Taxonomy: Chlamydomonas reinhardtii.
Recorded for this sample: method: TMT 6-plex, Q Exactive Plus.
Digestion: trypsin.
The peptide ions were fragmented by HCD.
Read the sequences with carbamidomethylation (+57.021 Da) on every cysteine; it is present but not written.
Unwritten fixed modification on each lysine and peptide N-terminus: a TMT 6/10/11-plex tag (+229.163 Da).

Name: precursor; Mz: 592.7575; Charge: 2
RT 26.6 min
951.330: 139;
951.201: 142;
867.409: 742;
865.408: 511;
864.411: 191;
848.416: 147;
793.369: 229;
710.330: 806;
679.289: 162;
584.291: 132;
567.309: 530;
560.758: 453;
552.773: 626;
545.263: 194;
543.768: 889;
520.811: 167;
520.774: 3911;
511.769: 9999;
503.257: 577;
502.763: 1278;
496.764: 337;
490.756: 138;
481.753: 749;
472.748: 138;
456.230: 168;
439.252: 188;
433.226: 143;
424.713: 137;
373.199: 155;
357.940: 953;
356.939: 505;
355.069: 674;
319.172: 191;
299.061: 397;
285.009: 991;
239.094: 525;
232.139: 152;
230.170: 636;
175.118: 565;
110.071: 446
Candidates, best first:
1. M(+15.99)GS(+79.97)QHSGR | 0.90
Intensity explained: 15%
Backbone bonds with an ion: 5 of 7
Protein: Flagellar associated protein (CHLRE_12g536600v5, A0A2K3D574)
Location: 1550-1557
Taxon: Chlamydomonas reinhardtii
Measured neutral mass: 1183.500 Da
Order not fixed by the main ion series: M1-S3
Ions assigned: 110.07 is imm(H); 175.12 is y1+; 230.17 is tag ion; 232.14 is y2+; 319.17 is y3+; 456.23 is y4+; 543.77 is prec-H3PO4++; 560.76 is prec-CH4SO++; 584.29 is y5+; 710.33 is y7-H3PO4+